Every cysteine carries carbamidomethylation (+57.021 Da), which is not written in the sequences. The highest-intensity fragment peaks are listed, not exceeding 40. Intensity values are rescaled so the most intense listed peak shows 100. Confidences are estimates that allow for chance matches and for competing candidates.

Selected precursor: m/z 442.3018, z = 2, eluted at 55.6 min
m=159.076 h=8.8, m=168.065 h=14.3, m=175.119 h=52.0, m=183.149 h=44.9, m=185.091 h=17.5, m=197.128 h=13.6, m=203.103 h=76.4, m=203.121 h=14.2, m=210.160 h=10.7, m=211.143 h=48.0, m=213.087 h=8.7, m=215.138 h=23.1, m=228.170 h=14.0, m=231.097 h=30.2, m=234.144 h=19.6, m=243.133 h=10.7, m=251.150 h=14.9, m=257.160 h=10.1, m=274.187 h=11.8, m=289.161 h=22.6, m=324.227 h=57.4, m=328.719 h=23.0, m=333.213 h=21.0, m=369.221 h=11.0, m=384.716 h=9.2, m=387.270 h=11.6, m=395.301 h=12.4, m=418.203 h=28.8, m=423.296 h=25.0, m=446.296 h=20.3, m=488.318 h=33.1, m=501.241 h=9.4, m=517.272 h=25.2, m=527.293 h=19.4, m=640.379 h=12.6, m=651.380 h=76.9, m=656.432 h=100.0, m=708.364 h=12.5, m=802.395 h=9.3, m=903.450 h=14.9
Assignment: KVPLLVSK
Est. probability: 0.99
Modified residues: none; Calculated mass: 882.5902 Da; Precursor mass error: -1.3 ppm; Intensity explained: 36%; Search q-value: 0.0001; Order taken from the database: K1-V2, P3-L4, S7-K8
Annotated peaks:
210.160,b2-H2O
211.143,b2-NH3
215.138,y4-NH3^2
228.170,b2
234.144,y2
324.227,internal-PLL
328.719,y6^2
333.213,y3
423.296,internal-VPLL
446.296,y4
656.432,y6
Probably co-isolated: IGLHTGEVVENR, 3+, precursor 441.90. Ions: y1 175.119, y2 289.161, y3 418.203, y4 517.272, b7 708.364, y8 903.450

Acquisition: Organisms in this study: Alteromonas macleodii and Ruegeria pomeroyi DSS-3. Experimental condition: strain: DSS-3; material: cells; medium: acetate. The peptides come from proteins digested with trypsin. The mass spectrometer was Orbitrap Fusion.